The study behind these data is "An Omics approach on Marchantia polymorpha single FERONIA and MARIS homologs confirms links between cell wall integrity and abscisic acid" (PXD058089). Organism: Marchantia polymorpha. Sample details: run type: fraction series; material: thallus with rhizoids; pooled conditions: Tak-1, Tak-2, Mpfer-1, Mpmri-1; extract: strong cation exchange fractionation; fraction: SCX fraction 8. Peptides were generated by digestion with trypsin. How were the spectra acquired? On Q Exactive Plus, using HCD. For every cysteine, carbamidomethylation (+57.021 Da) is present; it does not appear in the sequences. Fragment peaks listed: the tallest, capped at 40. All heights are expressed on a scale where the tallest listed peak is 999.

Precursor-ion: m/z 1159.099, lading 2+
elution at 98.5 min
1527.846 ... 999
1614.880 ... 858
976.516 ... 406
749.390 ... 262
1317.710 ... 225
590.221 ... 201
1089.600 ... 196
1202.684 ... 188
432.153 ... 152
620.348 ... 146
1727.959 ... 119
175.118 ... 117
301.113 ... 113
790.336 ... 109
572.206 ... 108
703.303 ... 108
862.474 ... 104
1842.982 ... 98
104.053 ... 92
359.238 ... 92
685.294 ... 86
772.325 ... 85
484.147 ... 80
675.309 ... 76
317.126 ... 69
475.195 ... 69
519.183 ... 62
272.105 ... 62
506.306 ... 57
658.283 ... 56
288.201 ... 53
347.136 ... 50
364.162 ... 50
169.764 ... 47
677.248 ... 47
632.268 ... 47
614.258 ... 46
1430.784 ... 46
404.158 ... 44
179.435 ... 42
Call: ASMGQDISPIDLINIENFALR
Confidence in the match: 99%
Elemental formula: C101H165N27O33S
Theoretical neutral mass: 2316.1784 Da
Matched intensity: 92%
Backbone bonds with an ion: 17 of 20
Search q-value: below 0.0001
Protein match: Nucleolar protein 56 (AXG93_2415s1090, A0A176VUP9)
Species: Marchantia polymorpha
Precursor neutral mass: 2316.183 Da
Residues the ladder does not order: A1-G4
Matched peaks:
* 104.05 = Imm-M
* 175.12 = y1
* 272.11 = b3-H2O
* 288.20 = y2
* 301.11 = GQD internal
* 317.13 = MGQ internal
* 347.14 = b4
* 359.24 = y3
* 404.16 = SMGQ internal
* 432.15 = MGQD internal
* 475.20 = b5
* 506.31 = y4
* 572.21 = b6-H2O
* 590.22 = b6
* 620.35 = y5
* 675.31 = a7
* 685.29 = b7-H2O
* 703.30 = b7
* 749.39 = y6
* 772.33 = b8-H2O
* 790.34 = b8
* 862.47 = y7
* 976.52 = y8
* 1089.60 = y9
* 1202.68 = y10
* 1317.71 = y11
* 1430.78 = y12
* 1527.85 = y13
* 1614.88 = y14
* 1727.96 = y15
* 1842.98 = y16